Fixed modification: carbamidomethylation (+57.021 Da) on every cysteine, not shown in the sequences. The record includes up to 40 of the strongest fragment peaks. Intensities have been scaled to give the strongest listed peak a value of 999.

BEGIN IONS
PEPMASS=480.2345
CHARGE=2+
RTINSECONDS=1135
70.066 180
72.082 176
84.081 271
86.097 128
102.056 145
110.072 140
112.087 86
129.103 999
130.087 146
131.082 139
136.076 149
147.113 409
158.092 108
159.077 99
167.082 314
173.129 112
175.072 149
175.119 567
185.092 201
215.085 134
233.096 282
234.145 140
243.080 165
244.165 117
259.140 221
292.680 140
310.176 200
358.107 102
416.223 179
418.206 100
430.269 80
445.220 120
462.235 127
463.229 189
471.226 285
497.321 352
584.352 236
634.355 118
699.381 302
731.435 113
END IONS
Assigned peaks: y1 147.11; y2 244.17; y4 497.32; y5 584.35; y5++ 292.68; y6 699.38; y1-H2O 129.10; y1-NH3 130.09; b2-H2O 243.08; b3-H2O 358.11; a1 102.06; a2 233.10; precursor-H2O++ 471.23; immonium P 70.07; immonium K-NH3 84.08; immonium R-NH3 112.09
Best match: EMDSPRPK
How sure: confident
Formula: C39H66N12O14S
Calculated mass: 958.4542 Da
Error: +0.2 ppm
Share of listed intensity explained: 51%
Cleavages seen: 5 of 7
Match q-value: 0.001
Protein's organism: Ectocarpus siliculosus
Neutral mass: 958.454 Da
Stretches of unproven order: E1-M2, P5-R6

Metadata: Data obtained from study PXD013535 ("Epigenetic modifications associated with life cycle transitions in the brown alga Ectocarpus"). The sample was sourced from Ectocarpus siliculosus. Sample conditions: strain: Ec32; material: histones from isolated nuclei; extract: acid-extracted histones, SDS-PAGE gel band, protease digest. Protease used: trypsin. Acquired on Q Exactive HF-X with HCD.